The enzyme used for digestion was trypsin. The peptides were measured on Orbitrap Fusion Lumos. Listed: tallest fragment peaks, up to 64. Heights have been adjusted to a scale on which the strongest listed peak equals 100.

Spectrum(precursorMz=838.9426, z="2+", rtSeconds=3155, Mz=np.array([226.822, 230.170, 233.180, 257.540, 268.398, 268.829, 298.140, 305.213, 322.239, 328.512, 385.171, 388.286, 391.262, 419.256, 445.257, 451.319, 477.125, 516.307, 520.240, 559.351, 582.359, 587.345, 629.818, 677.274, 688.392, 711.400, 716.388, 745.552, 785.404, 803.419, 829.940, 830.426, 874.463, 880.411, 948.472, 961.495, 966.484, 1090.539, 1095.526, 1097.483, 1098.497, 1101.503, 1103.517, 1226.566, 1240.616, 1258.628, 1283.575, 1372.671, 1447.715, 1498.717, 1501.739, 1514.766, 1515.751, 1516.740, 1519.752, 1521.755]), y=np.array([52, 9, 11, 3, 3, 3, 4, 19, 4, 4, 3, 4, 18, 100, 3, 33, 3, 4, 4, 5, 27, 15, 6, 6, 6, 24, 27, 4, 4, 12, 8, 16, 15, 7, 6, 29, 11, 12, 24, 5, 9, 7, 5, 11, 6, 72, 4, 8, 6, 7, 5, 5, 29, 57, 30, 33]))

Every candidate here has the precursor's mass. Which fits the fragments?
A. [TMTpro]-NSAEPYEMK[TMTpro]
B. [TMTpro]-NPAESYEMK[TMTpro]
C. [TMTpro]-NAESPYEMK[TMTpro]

B fits best. A count of matched b and y ions gives 11 for A, 16 for B and 11 for C.

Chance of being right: 99%
Annotated peaks:
298.140 → int PAE
305.213 → cleaved tag
385.171 → int PAES
391.262 → a_1
419.256 → b_1
451.319 → y_1
516.307 → b_2
559.351 → a_3
582.359 → y_2
587.345 → b_3
629.818 → y_8^2+
677.274 → int PAESYE
688.392 → a_4
711.400 → y_3
716.388 → b_4
785.404 → b_5-H2O
803.419 → b_5
829.940 → parent-H2O^2+
830.426 → parent-NH3^2+
874.463 → y_4
948.472 → b_6-H2O
961.495 → y_5
966.484 → b_6
1090.539 → y_6
1095.526 → b_7
1226.566 → b_8
1240.616 → y_8-H2O
1258.628 → y_8